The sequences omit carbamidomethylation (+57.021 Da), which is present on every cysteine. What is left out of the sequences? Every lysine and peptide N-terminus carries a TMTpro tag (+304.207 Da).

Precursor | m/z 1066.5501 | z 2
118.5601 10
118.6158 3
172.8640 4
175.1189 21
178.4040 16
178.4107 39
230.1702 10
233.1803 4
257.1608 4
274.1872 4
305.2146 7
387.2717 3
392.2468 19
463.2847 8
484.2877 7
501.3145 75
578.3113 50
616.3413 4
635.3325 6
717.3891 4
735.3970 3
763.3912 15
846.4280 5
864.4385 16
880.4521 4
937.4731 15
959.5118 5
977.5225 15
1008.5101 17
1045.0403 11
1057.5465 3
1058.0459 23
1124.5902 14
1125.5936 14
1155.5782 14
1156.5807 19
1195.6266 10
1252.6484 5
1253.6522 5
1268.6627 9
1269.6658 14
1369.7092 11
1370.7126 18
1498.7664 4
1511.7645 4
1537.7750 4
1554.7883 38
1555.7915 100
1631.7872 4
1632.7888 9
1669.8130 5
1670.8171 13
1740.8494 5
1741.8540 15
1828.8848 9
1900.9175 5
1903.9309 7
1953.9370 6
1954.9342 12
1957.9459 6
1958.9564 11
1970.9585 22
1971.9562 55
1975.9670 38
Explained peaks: y1 175.12, y2 274.19, y3 387.27, y4 501.31, y5 616.34, y6 717.39, y7 880.45, y8 937.47, y9 1008.51, y10 1155.58, y11 1268.66, y12 1369.71, y14 1554.79, y15 1669.81, y16 1740.85, b1 392.25, b2 463.28, b3 578.31, b4 635.33, b5 763.39, b6 864.44, b7 977.52, b8 1124.59, b9 1195.63, b10 1252.65, b13 1631.79, y2-NH3 257.16, y4-NH3 484.29, y14-NH3 1537.78, b6-H2O 846.43, b7-H2O 959.51, a5 735.40, parent-H2O^2 1057.55, parent-NH3^2 1058.05, tag ion 305.21, b8 isotope 1125.59, y10 isotope 1156.58, b10 isotope 1253.65, y11 isotope 1269.67
Top candidate: SADGQTLFAGYTDNLVR (very strong, 99%)
PTMs: only the fixed ones
Elemental formula: C87[13C]7H147N23[15N]2O31
Error: -0.7 ppm
Intensity explained: 54%
Source protein: Small ribosomal subunit protein RACK1 (RACK1, P63244)
Location: 292-308
Taxon: Homo sapiens
Observed mass: 2131.086 Da
Residues the ladder does not order: none

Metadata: Organism of origin: Homo sapiens. The sample was digested using trypsin. Acquisition details: instrument Orbitrap Fusion Lumos, fragmentation HCD.